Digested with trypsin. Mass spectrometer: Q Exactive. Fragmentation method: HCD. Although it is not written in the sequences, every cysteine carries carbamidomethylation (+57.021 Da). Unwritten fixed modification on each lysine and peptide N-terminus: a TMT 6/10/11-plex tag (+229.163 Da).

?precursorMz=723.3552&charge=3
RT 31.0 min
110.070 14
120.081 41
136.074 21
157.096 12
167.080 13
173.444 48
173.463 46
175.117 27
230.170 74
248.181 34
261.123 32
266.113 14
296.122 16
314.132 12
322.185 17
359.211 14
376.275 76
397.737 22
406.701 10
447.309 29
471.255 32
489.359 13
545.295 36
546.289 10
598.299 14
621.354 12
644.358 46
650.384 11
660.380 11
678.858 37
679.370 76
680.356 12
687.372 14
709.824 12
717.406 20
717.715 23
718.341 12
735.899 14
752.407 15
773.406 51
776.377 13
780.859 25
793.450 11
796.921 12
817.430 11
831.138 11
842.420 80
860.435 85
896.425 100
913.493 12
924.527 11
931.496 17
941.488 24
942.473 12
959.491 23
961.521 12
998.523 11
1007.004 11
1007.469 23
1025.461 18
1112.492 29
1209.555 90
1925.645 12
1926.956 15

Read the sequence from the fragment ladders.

The neutral mass calculated from the precursor m/z 723.3552 and charge 3+ is 2167.044 Da.

y ladder from the C-terminus, baseline water + proton = 19.018:
y1 175.117: +156.099 = R
y2 322.185: +147.068 = F
y4 598.299: +276.114 = a gap (could be E + F, in either order)
y? 896.425: +298.126 = a gap that this step does not resolve
y? 1025.461: +129.036 = E
y? 1112.492: +87.031 = S
y? 1209.555: +97.063 = P
From the final y ion to the whole peptide (MH+): 958.50 = a gap that this step does not resolve

b series, read from the N-terminus, beginning at a proton (1.007):
b1 359.211: +358.204 = E with the terminal +229.16
b2 545.295: +186.084 = W
b3 644.358: +99.063 = V
b4 773.406: +129.048 = E
b5 860.435: +87.029 = S
b6 959.491: +99.056 = V

Reading, N- to C-terminus: EWVESVPSE[298.126 Da][276.114 Da]FR (unresolved stretches are given as masses).

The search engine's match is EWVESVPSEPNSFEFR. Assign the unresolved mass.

Gap 298.126 -> PNS (298.128)
Gap 276.114 -> FE (276.111)
Whole peptide: calculated 2167.042 Da, measured 2167.044.

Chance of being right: 99%
Identified fragments:
ion	m/z
immonium F	120.081
y1	175.117
tag ion	230.170
internal PSE-H2O	296.122
internal PSE	314.132
y2	322.185
b1	359.211
b2	545.295
y4	598.299
b3	644.358
b4	773.406
b5-H2O	842.420
b5	860.435
y7	896.425
b6-H2O	941.488
b6	959.491
y8-H2O	1007.469
y8	1025.461
y9	1112.492
y10	1209.555